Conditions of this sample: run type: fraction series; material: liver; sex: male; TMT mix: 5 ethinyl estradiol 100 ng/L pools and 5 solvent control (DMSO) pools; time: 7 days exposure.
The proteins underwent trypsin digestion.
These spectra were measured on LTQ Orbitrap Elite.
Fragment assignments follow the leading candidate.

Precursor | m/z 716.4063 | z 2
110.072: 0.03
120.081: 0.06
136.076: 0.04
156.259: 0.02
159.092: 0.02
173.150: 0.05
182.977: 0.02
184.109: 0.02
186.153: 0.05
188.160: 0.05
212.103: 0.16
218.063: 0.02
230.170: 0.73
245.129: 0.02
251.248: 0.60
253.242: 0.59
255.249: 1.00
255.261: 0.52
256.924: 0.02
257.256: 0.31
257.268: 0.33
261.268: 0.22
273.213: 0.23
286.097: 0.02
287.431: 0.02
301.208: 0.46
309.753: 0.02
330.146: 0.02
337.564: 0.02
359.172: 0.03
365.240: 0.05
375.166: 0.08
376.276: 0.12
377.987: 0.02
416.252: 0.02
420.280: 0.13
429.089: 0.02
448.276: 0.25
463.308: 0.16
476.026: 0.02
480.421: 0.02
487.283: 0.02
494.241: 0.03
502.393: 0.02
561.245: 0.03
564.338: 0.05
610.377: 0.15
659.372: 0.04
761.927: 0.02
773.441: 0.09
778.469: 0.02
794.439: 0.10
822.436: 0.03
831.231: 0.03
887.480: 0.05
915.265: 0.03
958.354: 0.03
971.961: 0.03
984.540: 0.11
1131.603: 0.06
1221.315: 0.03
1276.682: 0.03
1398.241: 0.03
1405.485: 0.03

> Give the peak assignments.
y1 +K(+229.16) 376.276 | y2 +S 463.308 | y3 +F 610.377 | y4 +Y 773.441 | y5 +N 887.480 | y6 +P 984.540 | y7 +F 1131.603 | b1 +(+229.16)-A 301.208 | b2 +F 448.276 | b4 +PN 659.372 | b5 +Y 822.436 | a1 273.213 | a2 420.280 | a5 794.439 | int. FPN 359.172 | int. PNY 375.166 | imm F 120.081 | imm Y 136.076 | intact tag 230.170

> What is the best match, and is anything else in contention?
(+229.16)-AFPNYFSK(+229.16) (near certain)

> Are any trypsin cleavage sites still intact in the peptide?
None were missed.